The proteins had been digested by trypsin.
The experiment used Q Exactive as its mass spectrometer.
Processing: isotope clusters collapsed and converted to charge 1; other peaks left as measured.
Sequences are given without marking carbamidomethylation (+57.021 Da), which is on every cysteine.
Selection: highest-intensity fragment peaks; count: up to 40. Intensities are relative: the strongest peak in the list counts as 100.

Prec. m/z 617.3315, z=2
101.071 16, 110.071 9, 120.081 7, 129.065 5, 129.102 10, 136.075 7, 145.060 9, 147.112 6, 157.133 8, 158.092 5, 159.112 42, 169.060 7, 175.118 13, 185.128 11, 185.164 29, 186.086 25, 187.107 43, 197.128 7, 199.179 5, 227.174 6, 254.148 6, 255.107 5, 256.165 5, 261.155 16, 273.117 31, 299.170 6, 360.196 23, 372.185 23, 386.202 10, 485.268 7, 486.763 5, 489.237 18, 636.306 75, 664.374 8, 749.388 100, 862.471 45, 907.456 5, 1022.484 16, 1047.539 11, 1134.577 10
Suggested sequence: VSGQILFEANR
Confidence: almost certain
Formula: C54H88N16O17
Theoretical neutral mass: 1232.6513 Da
Precursor error: -2.3 ppm
Explained intensity: 79%
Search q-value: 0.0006
Order taken from the database: G3-Q4, A9-N10
Annotation:
- y1, 175.118
- y3, 360.196
- y4, 489.237
- y5, 636.306
- y6, 749.388
- y7, 862.471
- y10, 1134.577
- b2, 187.107
- b4, 372.185
- b5, 485.268
- y1-NH3, 158.092
- y8-H2O++, 486.763
- a2, 159.112
- internal-SG, 145.060
- internal-GQ, 186.086
- internal-IL-CO, 199.179
- internal-IL, 227.174
- internal-SGQ-H2O, 255.107
- internal-LF, 261.155
- internal-SGQ, 273.117
- internal-GQI, 299.170
- internal-SGQI, 386.202
- Q immonium, 101.071
- F immonium, 120.081